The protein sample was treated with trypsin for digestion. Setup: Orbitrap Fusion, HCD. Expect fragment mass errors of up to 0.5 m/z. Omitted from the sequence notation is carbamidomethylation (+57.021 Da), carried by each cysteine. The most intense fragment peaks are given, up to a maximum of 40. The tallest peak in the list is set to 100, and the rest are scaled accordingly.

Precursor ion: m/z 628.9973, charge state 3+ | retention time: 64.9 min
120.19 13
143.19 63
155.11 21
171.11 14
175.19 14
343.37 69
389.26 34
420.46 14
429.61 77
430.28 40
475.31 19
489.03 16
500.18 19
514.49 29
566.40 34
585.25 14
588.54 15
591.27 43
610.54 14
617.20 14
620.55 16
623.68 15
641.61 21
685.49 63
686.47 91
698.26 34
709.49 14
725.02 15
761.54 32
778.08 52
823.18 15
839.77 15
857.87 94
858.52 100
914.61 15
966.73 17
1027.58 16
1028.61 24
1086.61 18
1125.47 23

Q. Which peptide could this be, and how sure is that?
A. GICCLRPGIPGLSDTIR [0.99]

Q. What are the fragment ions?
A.
ion	m/z
y1	175.19
y3	389.26
y5	591.27
y7	761.54
y8	858.52
y10	1028.61
y11	1125.47
y12²⁺	641.61
y13²⁺	698.26
y14²⁺	778.08
y15²⁺	857.87
b2	171.11
b9	1027.58
b9²⁺	514.49
a2	143.19
y8²⁺ or b7²⁺	429.61
y16²⁺ or b8	914.61